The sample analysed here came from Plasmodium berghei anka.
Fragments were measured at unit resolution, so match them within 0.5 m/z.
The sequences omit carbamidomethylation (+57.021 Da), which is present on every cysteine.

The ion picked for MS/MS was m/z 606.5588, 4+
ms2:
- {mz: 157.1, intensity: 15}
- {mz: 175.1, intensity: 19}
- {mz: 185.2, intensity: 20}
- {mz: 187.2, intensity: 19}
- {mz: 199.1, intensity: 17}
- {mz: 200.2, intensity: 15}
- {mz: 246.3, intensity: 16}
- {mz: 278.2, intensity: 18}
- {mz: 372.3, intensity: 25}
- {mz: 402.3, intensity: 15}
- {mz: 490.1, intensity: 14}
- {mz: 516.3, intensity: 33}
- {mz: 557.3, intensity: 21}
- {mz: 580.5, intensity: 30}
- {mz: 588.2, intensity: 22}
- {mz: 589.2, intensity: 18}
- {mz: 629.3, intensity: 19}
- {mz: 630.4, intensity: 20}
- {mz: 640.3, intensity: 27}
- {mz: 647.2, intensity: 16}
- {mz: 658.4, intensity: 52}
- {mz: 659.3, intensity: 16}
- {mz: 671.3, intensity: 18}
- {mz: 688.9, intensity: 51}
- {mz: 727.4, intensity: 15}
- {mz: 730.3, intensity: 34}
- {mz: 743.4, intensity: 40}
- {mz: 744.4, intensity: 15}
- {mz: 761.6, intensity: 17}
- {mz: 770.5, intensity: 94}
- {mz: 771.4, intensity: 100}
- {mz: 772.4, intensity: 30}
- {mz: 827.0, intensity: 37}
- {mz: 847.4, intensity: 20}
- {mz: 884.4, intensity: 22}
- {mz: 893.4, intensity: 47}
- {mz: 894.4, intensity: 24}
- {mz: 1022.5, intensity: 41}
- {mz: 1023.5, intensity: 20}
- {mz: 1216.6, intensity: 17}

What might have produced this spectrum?
#1 TLRGETLIYCGHEYTLNNLR (99%)

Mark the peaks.
y1+ at 175.1, y3+ at 402.3, y4+ at 516.3, y5+ at 629.3, y6+ at 730.3, y7+ at 893.4, y8+ at 1022.5, y9++ at 580.5, y10+ at 1216.6, y11++ at 688.9, y12++ at 770.5, y13++ at 827.0, b5+ at 557.3, b6+ at 658.4, b7+ at 771.4, b8+ at 884.4, b14++ at 847.4, y1-H2O+ at 157.1, b6-H2O+ at 640.3, a2+ at 187.2, a7+ at 743.4, b6+ 13C at 659.3, b7+ 13C at 772.4, y7+ 13C at 894.4, y8+ 13C at 1023.5

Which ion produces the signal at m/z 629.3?
The signal at m/z 629.3 corresponds to y5+, namely the last 5 residues (LNNLR), charge 1+.

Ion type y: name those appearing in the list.
y1, y3, y4, y5, y6, y7, y8, y9, y10, y11, y12 and y13.

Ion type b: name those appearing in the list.
b5, b6, b7, b8 and b14.